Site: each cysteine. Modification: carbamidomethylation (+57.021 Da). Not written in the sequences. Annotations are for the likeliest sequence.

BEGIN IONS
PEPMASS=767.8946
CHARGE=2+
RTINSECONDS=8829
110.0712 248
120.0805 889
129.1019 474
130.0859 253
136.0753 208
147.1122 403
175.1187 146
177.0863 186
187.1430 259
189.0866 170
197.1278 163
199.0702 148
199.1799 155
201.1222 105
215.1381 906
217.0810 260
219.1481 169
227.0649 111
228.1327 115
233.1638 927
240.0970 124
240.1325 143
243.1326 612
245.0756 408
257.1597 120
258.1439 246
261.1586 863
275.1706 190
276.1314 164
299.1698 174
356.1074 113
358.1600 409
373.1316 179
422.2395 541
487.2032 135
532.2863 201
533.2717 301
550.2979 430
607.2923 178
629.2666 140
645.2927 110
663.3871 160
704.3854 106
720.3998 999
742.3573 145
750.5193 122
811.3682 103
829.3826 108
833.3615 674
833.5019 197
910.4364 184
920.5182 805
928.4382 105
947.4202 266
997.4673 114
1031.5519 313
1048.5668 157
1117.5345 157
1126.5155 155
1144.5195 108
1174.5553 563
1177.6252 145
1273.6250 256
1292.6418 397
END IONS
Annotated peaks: 147.1122 = y1 +K; 275.1706 = y2 +Q; 422.2395 = y3 +F; 550.2979 = y4 +Q; 663.3871 = y5 +I; 720.3998 = y6 +G; 920.5182 = y8 +SL; 1048.5668 = y9 +Q; 1177.6252 = y10 +E; 1292.6418 = y11 +D; 243.1326 = b2 +IE; 358.1600 = b3 +D; 487.2032 = b4 +E; 129.1019 = y1-H2O; 130.0859 = y1-NH3; 257.1597 = y2-H2O; 258.1439 = y2-NH3; 532.2863 = y4-H2O; 533.2717 = y4-NH3; 1031.5519 = y9-NH3; 215.1381 = a2; 201.1222 = SL internal; 217.0810 = ED-CO internal; 227.0649 = ED-H2O internal; 245.0756 = ED internal; 276.1314 = QF internal; 299.1698 = GIQ internal; 373.1316 = DEQ internal; 120.0805 = Imm-F
Plausible peptides:
1. IEDEQSLGIQFQK (99%)
Modified residues: none
Elemental formula: C67H107N17O24
Theoretical neutral mass: 1533.7675 Da
Mass error: +4.7 ppm
Bonds covered: 10 of 12
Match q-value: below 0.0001
Taxon: Danio rerio
Measured neutral mass: 1533.775 Da
Residues whose order the peaks leave open: I1-E2, S6-L7
Likely co-fragmented peptide: IFVGGLNPETTEEK, 2+, precursor 767.39. Ions: 261.1586 = b2; 607.2923 = y5; 1117.5345 = y10; 1174.5553 = y11; 1273.6250 = y12

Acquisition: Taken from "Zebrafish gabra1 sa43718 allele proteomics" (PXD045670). The sample under study is from Danio rerio. Sample conditions: material: whole brain homogenate. The digestion used trypsin. Data were collected on Q Exactive.